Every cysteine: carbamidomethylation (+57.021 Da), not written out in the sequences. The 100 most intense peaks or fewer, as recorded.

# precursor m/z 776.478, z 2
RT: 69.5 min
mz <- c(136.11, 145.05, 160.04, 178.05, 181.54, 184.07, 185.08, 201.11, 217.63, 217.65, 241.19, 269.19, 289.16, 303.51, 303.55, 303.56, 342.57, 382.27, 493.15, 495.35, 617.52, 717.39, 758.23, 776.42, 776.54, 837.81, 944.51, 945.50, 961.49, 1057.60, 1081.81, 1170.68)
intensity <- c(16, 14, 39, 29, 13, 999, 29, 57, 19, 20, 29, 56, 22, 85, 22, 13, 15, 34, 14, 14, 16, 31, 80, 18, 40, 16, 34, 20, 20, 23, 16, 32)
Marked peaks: y2 +NR at 289.16, y6 at 717.39, y8 +NL at 944.51, y9 +L at 1057.60, y10 +L at 1170.68, b2 +(ac)-LL at 269.19, b3 +I at 382.27, b4 +L at 495.35, a2 at 241.19
Putative peptide: (ac)-LLILLNLSEVLNR
Probability correct: 85%
Also possible: other (prob. 15%)
Elemental formula: C71H126N18O20
Matched intensity: 15%
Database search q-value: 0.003
Protein match: Chemotaxis protein CheW (KB449_14575, A0ABT6THJ0)

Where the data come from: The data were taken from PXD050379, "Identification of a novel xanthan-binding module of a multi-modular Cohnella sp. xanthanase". Source organism: Cohnella sp. The sample: strain: 56 VKM B-36720; genome: JAZDQE000000000; material: culture supernatant (secretome); extract: in-gel tryptic digest. Peptides were produced with trypsin as the protease. Fragmentation: HCD; instrument: Q Exactive HF.